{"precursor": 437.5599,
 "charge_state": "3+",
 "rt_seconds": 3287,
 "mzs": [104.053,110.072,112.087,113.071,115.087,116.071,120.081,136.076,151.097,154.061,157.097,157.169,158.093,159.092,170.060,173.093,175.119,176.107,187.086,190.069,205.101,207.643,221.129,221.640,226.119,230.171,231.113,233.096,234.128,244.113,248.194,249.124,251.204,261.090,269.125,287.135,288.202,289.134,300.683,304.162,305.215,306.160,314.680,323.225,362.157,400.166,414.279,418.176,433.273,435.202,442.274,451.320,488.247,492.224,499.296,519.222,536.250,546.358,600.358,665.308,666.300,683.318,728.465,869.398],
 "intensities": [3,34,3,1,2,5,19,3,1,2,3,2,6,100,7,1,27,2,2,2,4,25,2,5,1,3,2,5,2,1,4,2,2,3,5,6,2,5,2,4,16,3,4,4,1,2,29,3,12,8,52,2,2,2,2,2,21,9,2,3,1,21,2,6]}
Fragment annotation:
m/z 175.119: y1
m/z 304.162: y2
m/z 435.202: y3
m/z 536.250: y4
m/z 683.318: y5
m/z 869.398: y6
m/z 442.274: b1
m/z 221.640: b1^2
m/z 314.680: b2^2
m/z 158.093: y1-NH3
m/z 287.135: y2-NH3
m/z 418.176: y3-NH3
m/z 519.222: y4-NH3
m/z 665.308: y5-H2O
m/z 414.279: a1
m/z 600.358: a2
m/z 205.101: internal TM-CO
m/z 221.129: internal FT-CO
m/z 231.113: internal FT-H2O
m/z 233.096: internal TM
m/z 249.124: internal FT
m/z 261.090: internal ME
m/z 104.053: immonium M
m/z 110.072: immonium H
m/z 112.087: immonium R-NH3
m/z 120.081: immonium F
m/z 159.092: immonium W
m/z 305.215: cleaved tag
Sequence: (+304.21)-HWFTMER
Match confidence: 99%
Next best: none found
PTMs: a TMTpro tag on the N-terminus
Elemental formula: C54[13C]7H88N14[15N]2O14S
Calculated monoisotopic mass: 1309.6562 Da
Precursor error: +1.3 ppm
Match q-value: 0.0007
From protein: V-type proton ATPase subunit S1 (ATP6AP1, Q15904)
Position in protein: 338-344
Neutral mass: 1309.658 Da
Residues whose order the peaks leave open: none

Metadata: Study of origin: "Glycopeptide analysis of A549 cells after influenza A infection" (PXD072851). The sample: organism: Homo sapiens; influenza A virus; strain: A549; material: cells; fraction: F14. For digestion, trypsin was used. Peptide fragmentation: HCD.